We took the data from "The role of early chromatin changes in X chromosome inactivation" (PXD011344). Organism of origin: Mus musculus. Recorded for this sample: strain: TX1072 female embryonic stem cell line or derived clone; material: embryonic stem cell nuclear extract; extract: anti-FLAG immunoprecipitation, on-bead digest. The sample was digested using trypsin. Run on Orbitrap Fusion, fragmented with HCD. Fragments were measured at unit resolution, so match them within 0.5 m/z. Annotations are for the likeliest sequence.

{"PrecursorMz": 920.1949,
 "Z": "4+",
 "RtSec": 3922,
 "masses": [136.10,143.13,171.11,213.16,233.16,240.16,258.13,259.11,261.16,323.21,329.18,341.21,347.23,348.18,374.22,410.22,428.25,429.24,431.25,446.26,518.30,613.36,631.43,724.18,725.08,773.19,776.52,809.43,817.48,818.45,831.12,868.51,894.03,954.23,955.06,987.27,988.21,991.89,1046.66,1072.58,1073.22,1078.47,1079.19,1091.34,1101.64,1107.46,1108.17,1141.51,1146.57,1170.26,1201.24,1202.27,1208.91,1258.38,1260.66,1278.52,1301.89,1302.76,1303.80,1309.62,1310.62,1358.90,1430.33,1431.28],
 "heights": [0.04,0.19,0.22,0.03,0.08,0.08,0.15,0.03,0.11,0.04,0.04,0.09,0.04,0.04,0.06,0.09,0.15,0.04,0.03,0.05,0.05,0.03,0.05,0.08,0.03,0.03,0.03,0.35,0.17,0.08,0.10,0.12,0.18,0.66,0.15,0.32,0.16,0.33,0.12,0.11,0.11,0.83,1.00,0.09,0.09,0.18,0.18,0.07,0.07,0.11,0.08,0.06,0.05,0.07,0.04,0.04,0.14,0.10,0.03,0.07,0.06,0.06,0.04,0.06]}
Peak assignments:
y3 347.23
y5 518.30
y8 817.48
y11 1146.57
y12 1309.62
y13^2 724.18
y19^2 987.27
y21^2 1091.34
y23^2 1201.24
y25^2 1301.89
y25^3 868.51
y28^2 1430.33
y28^3 954.23
y29^3 991.89
y31^3 1078.47
y34^3 1170.26
b2 171.11
b3 258.13
b5 446.26
b8^2 410.22
b28^2 1431.28
y3-H2O 329.18
y20-H2O^2 1046.66
b3-H2O 240.16
b4-H2O 341.21
b5-H2O 428.25
b13-NH3 1260.66
a2 143.13
y32^3 or b23-H2O^2 1107.46
imm Y 136.10
b5-H2O+i 429.24
y8+i 818.45
y12+i 1310.62
Proposed peptide: AVSTSPYLGSLSNGYAHPSGTALHYDDVPCVNGSLK, probability 0.90
Theoretical neutral mass: 3676.7468 Da | Precursor error: +1.0 ppm | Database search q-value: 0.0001 | Measured neutral mass: 3676.750 Da | Order not fixed by the main ion series: A1-V2, T4-S5, P6-Y7, G9-L11, S12-N13, G14-Y15, A16-H17, P18-L23, D26-V28, P29-V31, N32-G33, S34-K36